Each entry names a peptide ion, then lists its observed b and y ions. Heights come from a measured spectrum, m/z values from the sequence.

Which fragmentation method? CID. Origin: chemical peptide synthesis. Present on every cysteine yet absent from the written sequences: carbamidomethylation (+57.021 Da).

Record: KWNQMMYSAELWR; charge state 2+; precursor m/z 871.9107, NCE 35
315.182 4 b2
361.198 10 y2
381.201 1 y6²⁺
410.186 3 b6²⁺
429.224 13 b3
474.282 23 y3
491.717 3 b7²⁺
528.253 3 y8²⁺
535.233 1 b8²⁺
557.283 5 b4
570.752 2 b9²⁺
593.773 2 y9²⁺
603.325 16 y4
635.273 3 b10²⁺
657.802 3 y10²⁺
674.362 32 y5
688.324 10 b5
761.394 67 y6
807.863 22 y12²⁺
819.364 17 b6
924.457 86 y7
982.427 14 b7
1055.498 100 y8
1069.459 6 b8
1140.496 7 b9
1186.538 72 y9
1269.539 17 b10
1314.597 30 y10
1382.623 6 b11
1428.640 65 y11
1568.703 8 b12
1614.719 31 y12

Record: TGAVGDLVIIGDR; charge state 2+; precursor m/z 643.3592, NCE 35
230.114 16 b3
290.146 6 y2
329.182 16 b4
347.167 43 y3
386.203 3 b5
393.248 1 y7²⁺
460.251 50 y4
479.272 1 y9²⁺
501.230 9 b6
528.806 8 y10²⁺
564.325 5 y11²⁺
573.336 65 y5
592.835 1 y12²⁺
614.314 18 b7
672.404 41 y6
713.383 32 b8
785.488 20 y7
826.467 29 b9
900.515 19 y8
939.551 29 b10
957.536 100 y9
996.572 5 b11
1056.605 18 y10
1111.599 3 b12
1127.642 2 y11
1184.663 1 y12

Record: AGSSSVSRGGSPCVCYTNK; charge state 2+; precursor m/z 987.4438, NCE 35
362.203 8 y3
390.162 1 b5
395.196 1 b9²⁺
489.230 1 b6
515.749 1 b12²⁺
525.267 11 y4
576.262 1 b7
593.255 1 y10²⁺
595.765 1 b13²⁺
621.766 1 y11²⁺
645.299 3 b14²⁺
685.297 44 y5
725.314 4 b15²⁺
732.363 29 b8
743.332 4 y13²⁺
784.366 11 y6
789.385 9 b9
806.846 2 b16²⁺
846.406 23 b10
857.370 2 b17²⁺
914.391 5 b18²⁺
923.415 25 y17²⁺
933.438 100 b11
944.396 8 y7
951.925 8 y18²⁺
1030.491 1 b12
1041.449 61 y8
1128.481 6 y9
1185.503 8 y10
1190.522 15 b13
1242.524 20 y11
1289.590 78 b14
1398.625 5 y12
1449.621 28 b15
1485.657 12 y13
1584.726 7 y14
1612.684 34 b16
1713.732 16 b17
1845.822 1 y17

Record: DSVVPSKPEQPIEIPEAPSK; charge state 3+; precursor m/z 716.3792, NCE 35
203.066 1 b2
234.145 1 y2
266.142 1 y5²⁺
302.135 58 b3
314.669 6 y6²⁺
331.198 4 y3
357.195 1 b7²⁺
371.211 2 y7²⁺
401.203 94 b4
402.235 22 y4
405.721 1 b8²⁺
435.732 1 y8²⁺
470.243 2 b9²⁺
492.274 1 y9²⁺
498.256 2 b5
531.277 2 y5
534.272 8 b10²⁺
540.800 59 y10²⁺
585.288 5 b6
604.830 4 y11²⁺
628.330 100 y6
639.340 33 b12²⁺
669.351 4 y12²⁺
741.414 25 y7
781.925 5 y14²⁺
808.930 1 b15²⁺
810.436 1 b8
825.441 9 y15²⁺
870.457 58 y8
939.478 3 b9
957.496 2 b18²⁺
983.541 5 y9
1001.012 2 b19²⁺
1016.552 1 y19²⁺
1067.537 40 b10
1080.594 25 y10
1164.589 1 b11
1208.652 3 y11
1277.674 1 b12
1406.716 1 b13
1434.747 1 y13
1519.800 1 b14
1562.842 1 y14

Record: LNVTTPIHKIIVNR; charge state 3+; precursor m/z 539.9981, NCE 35
175.119 1 y1
228.134 25 b2
289.162 1 y2
327.203 8 b3
371.750 3 y6²⁺
388.230 3 y3
428.250 2 b4
438.751 1 b8²⁺
440.280 4 y7²⁺
496.822 3 y8²⁺
501.314 8 y4
545.348 6 y9²⁺
559.340 5 b10²⁺
595.872 23 y10²⁺
614.398 5 y5
615.882 4 b11²⁺
626.351 1 b6
646.396 53 y11²⁺
695.930 100 y12²⁺
722.438 1 b13²⁺
739.435 1 b7
742.493 2 y6
752.952 17 y13²⁺
876.494 1 b8
879.552 1 y7
992.636 1 y8
1004.589 1 b9
1089.689 1 y9
1117.673 1 b10

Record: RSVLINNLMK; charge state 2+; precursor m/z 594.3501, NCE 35
244.140 2 b2
278.153 25 y2
285.192 2 b5²⁺
342.214 6 b6²⁺
343.209 4 b3
391.237 17 y3
399.235 27 b7²⁺
455.777 44 b8²⁺
456.293 44 b4
472.784 2 y8²⁺
505.280 6 y4
516.299 1 y9²⁺
521.297 1 b9²⁺
569.377 30 b5
619.323 15 y5
683.420 20 b6
732.407 7 y6
797.463 72 b7
845.491 5 y7
910.547 100 b8
944.560 3 y8
1031.592 10 y9
1041.587 80 b9

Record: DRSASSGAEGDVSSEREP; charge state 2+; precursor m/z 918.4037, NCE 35
272.135 1 b2
359.167 1 b3
401.214 5 y3
430.204 1 b4
431.188 1 b9²⁺
488.223 1 y9²⁺
517.213 1 b11²⁺
517.237 1 b5
530.257 1 y4
566.747 1 b12²⁺
604.269 1 b6
610.263 1 b13²⁺
617.289 2 y5
660.289 1 y13²⁺
661.290 1 b7
704.321 4 y6
718.300 1 b15²⁺
732.327 2 b8
739.324 2 y15²⁺
782.840 1 y16²⁺
796.351 9 b16²⁺
803.389 44 y7
860.872 100 b17²⁺
860.890 100 y17²⁺
861.370 100 b9
975.438 11 y9
1033.418 34 b11
1104.480 2 y10
1132.487 3 b12
1175.517 1 y11
1219.519 1 b13
1232.539 2 y12
1306.551 1 b14
1319.571 1 y13
1406.603 1 y14
1435.593 4 b15
1477.640 1 y15
1564.672 1 y16

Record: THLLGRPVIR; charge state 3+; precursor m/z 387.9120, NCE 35
120.061 1 b2²⁺
175.119 2 y1
194.139 1 y3²⁺
233.145 1 b4²⁺
239.114 20 b2
242.666 1 y4²⁺
288.203 1 y2
320.716 1 y5²⁺
339.706 4 b6²⁺
349.227 4 y6²⁺
352.198 6 b3
387.271 1 y3
405.769 21 y7²⁺
437.767 1 b8²⁺
462.311 100 y8²⁺
465.282 1 b4
484.324 4 y4
494.309 1 b9²⁺
522.303 1 b5
530.841 3 y9²⁺
678.405 1 b6
697.447 1 y6
810.531 1 y7
874.526 1 b8

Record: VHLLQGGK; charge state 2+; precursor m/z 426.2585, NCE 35
147.113 1 y1
195.111 1 y4²⁺
204.134 1 y2
232.155 1 b4²⁺
237.135 50 b2
261.156 5 y3
296.184 1 b5²⁺
308.195 1 y6²⁺
324.695 1 b6²⁺
350.219 19 b3
353.206 1 b7²⁺
376.724 77 y7²⁺
389.214 4 y4
463.303 2 b4
502.298 25 y5
591.361 3 b5
615.382 100 y6
648.383 1 b6
705.404 2 b7
752.441 2 y7

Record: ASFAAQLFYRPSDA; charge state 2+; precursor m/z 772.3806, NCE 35
292.114 1 y3
306.145 1 b3
377.182 2 b4
389.167 51 y4
428.203 1 y7²⁺
448.219 3 b5
545.268 52 y5
576.278 4 b6
578.301 5 b10²⁺
584.293 1 y10²⁺
626.827 2 b11²⁺
670.343 4 b12²⁺
689.362 15 b7
693.346 4 y12²⁺
708.331 32 y6
727.857 11 b13²⁺
736.862 3 y13²⁺
836.430 11 b8
855.400 37 y7
968.484 15 y8
999.493 25 b9
1096.542 10 y9
1155.595 100 b10
1167.579 4 y10
1238.616 2 y11
1252.647 1 b11
1339.679 1 b12
1385.685 1 y12